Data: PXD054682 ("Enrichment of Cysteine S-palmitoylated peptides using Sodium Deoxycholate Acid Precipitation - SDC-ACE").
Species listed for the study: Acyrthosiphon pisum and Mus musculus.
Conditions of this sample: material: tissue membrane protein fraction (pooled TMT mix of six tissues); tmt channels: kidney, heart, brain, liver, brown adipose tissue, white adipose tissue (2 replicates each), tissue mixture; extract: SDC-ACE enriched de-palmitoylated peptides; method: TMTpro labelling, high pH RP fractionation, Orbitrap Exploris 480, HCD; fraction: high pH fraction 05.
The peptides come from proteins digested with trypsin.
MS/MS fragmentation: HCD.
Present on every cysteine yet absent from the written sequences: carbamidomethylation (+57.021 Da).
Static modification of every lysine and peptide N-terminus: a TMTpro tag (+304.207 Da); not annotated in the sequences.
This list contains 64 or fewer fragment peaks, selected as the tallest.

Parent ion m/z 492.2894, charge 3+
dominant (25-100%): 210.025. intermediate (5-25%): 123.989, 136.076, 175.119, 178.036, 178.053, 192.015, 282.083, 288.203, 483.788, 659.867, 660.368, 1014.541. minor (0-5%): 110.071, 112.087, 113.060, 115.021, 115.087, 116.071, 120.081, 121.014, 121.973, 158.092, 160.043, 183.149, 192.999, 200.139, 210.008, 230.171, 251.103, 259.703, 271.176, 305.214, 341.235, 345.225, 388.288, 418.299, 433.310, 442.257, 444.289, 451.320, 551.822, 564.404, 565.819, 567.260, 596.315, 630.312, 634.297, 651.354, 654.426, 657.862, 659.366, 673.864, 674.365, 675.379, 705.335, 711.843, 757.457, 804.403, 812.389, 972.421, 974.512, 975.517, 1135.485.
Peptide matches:
- RPIVACELGR | 85%
PTMs: only the fixed ones
Elemental formula: C57[13C]7H112N18[15N]2O17S
Theoretical neutral mass: 1473.8411 Da
Precursor mass error: +3.6 ppm
Bonds covered: 6 of 9
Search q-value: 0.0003
From protein: Replication termination factor 2 (Rtf2, Q99K95)
Position in protein: 46-55
Species: Mus musculus
Neutral mass: 1473.846 Da
Order taken from the database: P2-I3, C6-E7, L8-G9
Fragment ions: imm R-NH3 at 112.09, y1-NH3 at 158.09, y1 at 175.12, b2-NH3++ at 271.18, cleaved tag at 305.21, y3 at 345.23, b7++ at 565.82, y5 at 634.30, b3-NH3 at 654.43, y6 at 705.34, y7 at 804.40, y9 at 1014.54